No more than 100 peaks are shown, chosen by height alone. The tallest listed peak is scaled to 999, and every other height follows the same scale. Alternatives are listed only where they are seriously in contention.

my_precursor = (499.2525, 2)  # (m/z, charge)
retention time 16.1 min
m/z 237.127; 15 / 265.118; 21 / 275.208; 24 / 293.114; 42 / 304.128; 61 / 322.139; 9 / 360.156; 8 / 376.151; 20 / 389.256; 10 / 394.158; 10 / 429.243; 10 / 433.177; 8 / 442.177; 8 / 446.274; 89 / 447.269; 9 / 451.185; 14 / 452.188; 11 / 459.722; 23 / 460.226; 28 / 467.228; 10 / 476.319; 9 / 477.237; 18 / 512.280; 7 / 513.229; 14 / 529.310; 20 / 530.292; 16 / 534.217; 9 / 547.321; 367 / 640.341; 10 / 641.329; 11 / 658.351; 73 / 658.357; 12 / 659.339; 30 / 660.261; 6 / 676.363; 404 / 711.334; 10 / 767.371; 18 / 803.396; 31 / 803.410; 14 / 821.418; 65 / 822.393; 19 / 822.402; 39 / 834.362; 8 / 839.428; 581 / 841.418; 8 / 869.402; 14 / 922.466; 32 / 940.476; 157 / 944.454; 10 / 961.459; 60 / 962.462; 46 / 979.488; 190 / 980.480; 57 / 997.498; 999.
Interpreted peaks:
- 275.208: y2
- 389.256: y3
- 446.274: y4
- 547.321: y5
- 676.363: y6
- 839.428: y7
- 940.476: y8
- 322.139: b3
- 451.185: b4
- 429.243: y4-NH3
- 529.310: y5-H2O
- 530.292: y5-NH3
- 658.351: y6-H2O
- 659.339: y6-NH3
- 821.418: y7-H2O
- 822.402: y7-NH3
- 922.466: y8-H2O
- 304.128: b3-H2O
- 433.177: b4-H2O
- 534.217: b5-H2O
- 834.362: b8-NH3
- 997.498: p
- 265.118: internal-TY
- 293.114: internal-YE
Candidate: GTYETGNKK [99%]
Calculated mass: 996.4876 Da; Precursor error: +2.8 ppm; Neutral mass: 996.490 Da

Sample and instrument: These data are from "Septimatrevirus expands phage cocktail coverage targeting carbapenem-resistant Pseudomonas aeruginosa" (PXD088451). Protease used: trypsin. Mass spectrometer: timsTOF HT.